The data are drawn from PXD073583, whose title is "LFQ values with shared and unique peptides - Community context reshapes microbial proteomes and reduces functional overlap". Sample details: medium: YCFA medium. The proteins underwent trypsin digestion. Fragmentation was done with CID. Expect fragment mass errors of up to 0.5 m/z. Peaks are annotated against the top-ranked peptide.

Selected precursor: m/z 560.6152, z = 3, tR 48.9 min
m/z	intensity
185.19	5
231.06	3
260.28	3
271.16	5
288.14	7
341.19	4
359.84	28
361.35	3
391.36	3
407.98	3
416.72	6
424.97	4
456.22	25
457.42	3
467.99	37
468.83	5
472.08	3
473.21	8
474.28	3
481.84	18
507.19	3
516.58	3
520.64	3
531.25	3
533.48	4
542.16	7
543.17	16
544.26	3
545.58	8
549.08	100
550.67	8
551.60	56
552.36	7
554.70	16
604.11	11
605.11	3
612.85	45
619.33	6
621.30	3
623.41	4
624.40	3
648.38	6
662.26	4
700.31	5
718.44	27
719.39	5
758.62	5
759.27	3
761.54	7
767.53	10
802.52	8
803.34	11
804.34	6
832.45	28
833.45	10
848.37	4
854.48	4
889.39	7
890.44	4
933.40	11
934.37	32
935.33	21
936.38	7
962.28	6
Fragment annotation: [(359.84, "y6(2+)"), (391.36, "y3"), (424.97, "b7(2+)"), (456.22, "b4"), (457.42, "b4 M+1"), (473.21, "b8-NH3(2+) or b8-H2O(2+)"), (481.84, "b8(2+)"), (531.25, "y9(2+)"), (554.70, "precursor-H2O(3+)"), (612.85, "y10(2+)"), (619.33, "b5"), (621.30, "y5"), (718.44, "y6"), (719.39, "y6 M+1"), (767.53, "b13(2+)"), (832.45, "y7"), (833.45, "y7 M+1"), (848.37, "b7")]
Peptide call: DKLVYNDNPTELMK 0.99
Modified residues: none
Formula: C73H118N18O25S
Monoisotopic mass: 1678.8236 Da
Share of listed intensity explained: 34%
Cleavages seen: 7 of 13
Source protein: Xaa-Pro aminopeptidase (SAMN02745229_03737, A0A1M6EIM7)
Residues: 306-319
Organism: Butyrivibrio fibrisolvens
Observed mass: 1678.824 Da
Order not fixed by the main ion series: D1-V4, N6-D7, T10-E11, L12-M13